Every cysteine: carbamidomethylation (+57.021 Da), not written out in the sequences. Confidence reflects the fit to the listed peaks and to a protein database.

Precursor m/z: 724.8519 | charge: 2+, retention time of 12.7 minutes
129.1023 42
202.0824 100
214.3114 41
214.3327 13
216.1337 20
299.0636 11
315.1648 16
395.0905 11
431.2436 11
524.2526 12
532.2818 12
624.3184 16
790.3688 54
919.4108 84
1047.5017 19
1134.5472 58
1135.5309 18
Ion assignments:
| m/z | ion |
|---|---|
| 202.0824 | b2 |
| 216.1337 | int(SK) |
| 315.1648 | b3 |
| 431.2436 | y3 |
| 524.2526 | y8++ |
| 532.2818 | y4 |
| 624.3184 | y10++ |
| 790.3688 | y6 |
| 919.4108 | y7 |
| 1047.5017 | y8 |
| 1134.5472 | y9 |
Proposed sequence: SNLSKEEETQQR [0.99]
Modified residues: none
Chemical formula: C57H97N19O25
Mass error: -0.7 ppm
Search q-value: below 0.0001
Protein: Protein kinase domain-containing protein (DPMN_067471, A0A9D4BTK8)
Neutral mass: 1447.689 Da
Order not shown by the fragments: S1-N2, Q10-R12

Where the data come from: Organism(s): Dreissena polymorpha. Proteolytic enzyme: trypsin. Instrument of acquisition: Q Exactive.